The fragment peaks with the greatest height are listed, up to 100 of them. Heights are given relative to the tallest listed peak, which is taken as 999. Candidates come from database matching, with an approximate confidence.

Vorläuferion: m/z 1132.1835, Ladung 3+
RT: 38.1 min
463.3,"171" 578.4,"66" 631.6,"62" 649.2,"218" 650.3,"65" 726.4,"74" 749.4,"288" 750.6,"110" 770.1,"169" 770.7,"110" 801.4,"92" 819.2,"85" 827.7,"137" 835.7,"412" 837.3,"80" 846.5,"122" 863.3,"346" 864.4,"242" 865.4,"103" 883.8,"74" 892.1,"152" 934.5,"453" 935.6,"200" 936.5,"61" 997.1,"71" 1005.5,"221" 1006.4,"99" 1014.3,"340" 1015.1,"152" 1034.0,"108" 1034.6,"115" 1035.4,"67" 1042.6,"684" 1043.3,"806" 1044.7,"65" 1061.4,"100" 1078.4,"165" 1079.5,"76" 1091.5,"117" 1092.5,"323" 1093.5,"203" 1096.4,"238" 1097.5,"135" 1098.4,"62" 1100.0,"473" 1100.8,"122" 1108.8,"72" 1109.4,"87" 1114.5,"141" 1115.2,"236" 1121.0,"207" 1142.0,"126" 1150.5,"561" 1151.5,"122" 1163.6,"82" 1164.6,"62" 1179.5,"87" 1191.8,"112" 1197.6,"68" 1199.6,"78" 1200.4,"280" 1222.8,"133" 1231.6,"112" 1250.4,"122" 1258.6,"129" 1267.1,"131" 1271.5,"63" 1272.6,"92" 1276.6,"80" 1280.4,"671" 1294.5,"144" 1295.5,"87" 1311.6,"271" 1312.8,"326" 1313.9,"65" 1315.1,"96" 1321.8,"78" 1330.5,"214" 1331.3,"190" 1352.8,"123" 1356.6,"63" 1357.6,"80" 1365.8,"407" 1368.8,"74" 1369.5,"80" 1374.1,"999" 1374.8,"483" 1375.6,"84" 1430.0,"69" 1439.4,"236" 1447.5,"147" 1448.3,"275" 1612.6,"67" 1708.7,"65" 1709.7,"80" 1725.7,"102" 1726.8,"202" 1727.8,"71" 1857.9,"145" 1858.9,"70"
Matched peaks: y2+ = 463.3; y3+ = 578.4; b6+ = 649.2; b6+ isotope = 650.3; y13++ = 726.4; y5+ = 749.4; y14++ = 770.1; b8-H2O+ = 819.2; y15++ = 835.7; b8+ = 837.3; y6+ or b16++ = 863.3; y16++ = 892.1; y7+ = 934.5; y7+ isotope = 935.6; y8+ = 1005.5; y8+ isotope = 1006.4; y18++ = 1014.3; y19++ = 1042.6; b10-H2O+ = 1078.4; b10-H2O+ isotope = 1079.5; y9+ = 1092.5; y9+ isotope = 1093.5; b10+ = 1096.4; b10+ isotope = 1097.5; y20++ = 1100.0; y21++ = 1150.5; y10+ = 1163.6; y10+ isotope = 1164.6; b11-H2O+ = 1179.5; b11+ = 1197.6; y22++ = 1199.6; b12-NH3+ = 1294.5; b12-NH3+ isotope = 1295.5; b12+ = 1311.6; y24++ = 1330.5; y25++ = 1374.1; b14-H2O+ or y26++ = 1447.5; b15+ = 1612.6; b16-NH3+ = 1708.7; b16-NH3+ isotope = 1709.7; b16+ = 1725.7
Top candidate: GSDELFSTC[Carbamidomethyl]VTNGPFIMSSNSASAANGNDSK[TMT6plex]
ID confidence: 0.99
Could also be: n/a
Mods: carbamidomethylation on C9 and a TMT 6/10/11-plex tag on K31
Theoretical neutral mass: 3393.5292 Da
Error: -0.2 ppm
Explained intensity: 49%
Protein: Polypyrimidine tract-binding protein 1 (PTBP1, P26599)
Location: 15-45
Order not shown by the fragments: G1-F6, P14-F15, S19-S21, A25-N26, G27-N28, S30-K31

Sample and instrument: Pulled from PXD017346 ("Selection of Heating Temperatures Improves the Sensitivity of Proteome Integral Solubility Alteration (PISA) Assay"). Taxonomy: Homo sapiens. Lysates reduced (TCEP), alkylated (iodoacetamide), SP3 on-bead Lys-C/trypsin digestion, TMT labelling, pooling, high-pH reversed-phase fractionation into 24 fractions; LC-MS/MS with FAIMS on Orbitrap Fusion. Experimental condition: material: cell line lysate. enzyme=trypsin. Instrument: Orbitrap Fusion (fragmentation by CID). Fragment m/z values are accurate only to about 0.5.